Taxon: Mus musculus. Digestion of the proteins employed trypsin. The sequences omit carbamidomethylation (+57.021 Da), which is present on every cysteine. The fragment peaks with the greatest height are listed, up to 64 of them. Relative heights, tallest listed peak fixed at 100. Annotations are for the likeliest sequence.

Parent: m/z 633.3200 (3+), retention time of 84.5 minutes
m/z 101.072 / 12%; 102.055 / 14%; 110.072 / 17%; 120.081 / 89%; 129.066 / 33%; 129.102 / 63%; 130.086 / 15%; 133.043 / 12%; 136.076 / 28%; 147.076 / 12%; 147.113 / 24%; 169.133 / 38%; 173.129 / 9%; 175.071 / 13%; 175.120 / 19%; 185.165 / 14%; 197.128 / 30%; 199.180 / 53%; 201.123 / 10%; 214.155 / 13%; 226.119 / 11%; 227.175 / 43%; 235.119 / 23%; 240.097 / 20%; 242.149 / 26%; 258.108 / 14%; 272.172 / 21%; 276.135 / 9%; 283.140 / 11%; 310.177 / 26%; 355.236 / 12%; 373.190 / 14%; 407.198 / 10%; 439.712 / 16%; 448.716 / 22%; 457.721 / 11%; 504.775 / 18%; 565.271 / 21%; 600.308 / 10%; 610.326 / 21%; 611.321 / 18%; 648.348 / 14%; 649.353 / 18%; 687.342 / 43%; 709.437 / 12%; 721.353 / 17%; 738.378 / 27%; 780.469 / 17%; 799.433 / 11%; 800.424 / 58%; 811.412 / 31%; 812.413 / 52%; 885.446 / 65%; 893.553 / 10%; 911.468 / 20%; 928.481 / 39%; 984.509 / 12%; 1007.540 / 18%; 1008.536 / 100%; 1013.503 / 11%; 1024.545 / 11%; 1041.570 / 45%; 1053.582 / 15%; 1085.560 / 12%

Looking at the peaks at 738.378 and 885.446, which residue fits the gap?
Delta = 147.068; match: phenylalanine (F) (residue mass 147.068).

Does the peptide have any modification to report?
No.

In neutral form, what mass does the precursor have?
1896.938 Da, i.e. (m/z − 1.00728) × 3.

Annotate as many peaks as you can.
ion	m/z
y1	147.113
y2	310.177
y6	738.378
y7	885.446
y8	984.509
y9	1085.560
b5	565.271
b5++	283.140
b7++	407.198
b8++	457.721
b9	1013.503
y1-H2O	129.102
y1-NH3	130.086
y2-NH3++	147.076
y6-NH3	721.353
b8-H2O++	448.716
a2	175.071
Q immonium	101.072
H immonium	110.072
F immonium	120.081
Y immonium	136.076

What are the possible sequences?
DSKPHFTTVFQNSVYK
Conf.: 99%

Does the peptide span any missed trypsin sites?
Missed sites: 0.

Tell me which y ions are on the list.
y1, y2, y6, y7, y8 and y9.